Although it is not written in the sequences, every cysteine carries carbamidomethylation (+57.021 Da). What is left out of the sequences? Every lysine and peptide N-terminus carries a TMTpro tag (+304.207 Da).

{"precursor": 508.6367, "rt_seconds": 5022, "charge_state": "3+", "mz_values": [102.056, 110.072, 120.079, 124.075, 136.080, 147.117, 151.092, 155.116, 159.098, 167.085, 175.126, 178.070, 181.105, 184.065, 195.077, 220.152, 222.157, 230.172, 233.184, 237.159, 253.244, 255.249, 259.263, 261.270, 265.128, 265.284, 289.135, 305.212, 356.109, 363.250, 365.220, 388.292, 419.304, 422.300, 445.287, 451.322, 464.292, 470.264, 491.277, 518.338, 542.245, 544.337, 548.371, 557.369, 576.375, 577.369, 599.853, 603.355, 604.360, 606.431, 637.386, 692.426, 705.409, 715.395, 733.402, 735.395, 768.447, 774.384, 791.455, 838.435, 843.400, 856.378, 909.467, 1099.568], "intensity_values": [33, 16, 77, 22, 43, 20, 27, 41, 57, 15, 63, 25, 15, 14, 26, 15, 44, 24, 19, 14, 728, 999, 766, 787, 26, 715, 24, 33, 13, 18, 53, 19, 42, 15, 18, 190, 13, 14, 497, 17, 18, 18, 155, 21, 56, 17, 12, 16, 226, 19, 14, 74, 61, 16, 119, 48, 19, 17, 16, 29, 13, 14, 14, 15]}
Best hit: ADIEVSGPK
Reliability: high
Formula: C55[13C]14H116N12[15N]4O21
Calculated mass: 1522.8852 Da
Matched intensity: 21%
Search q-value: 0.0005
Order taken from the database: A1-D2, S6-G7
Peak annotations: b2 = 491.277, b3 = 604.360, y1 = 451.322, y2 = 548.371, b4 = 733.402, y4 = 692.426, a4 = 705.409, cleaved tag = 305.212, E immonium = 102.056, b4-18 = 715.395

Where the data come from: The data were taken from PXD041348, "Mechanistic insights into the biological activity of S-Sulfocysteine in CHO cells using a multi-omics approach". Sample origin: Cricetulus griseus. Sample conditions: run type: fraction series; strain: CHO-K1 GS; material: cells; extract: tryptic peptides, high pH reversed-phase fraction; fraction: fraction 2. Enzyme: trypsin. Instrument for these spectra: timsTOF Pro.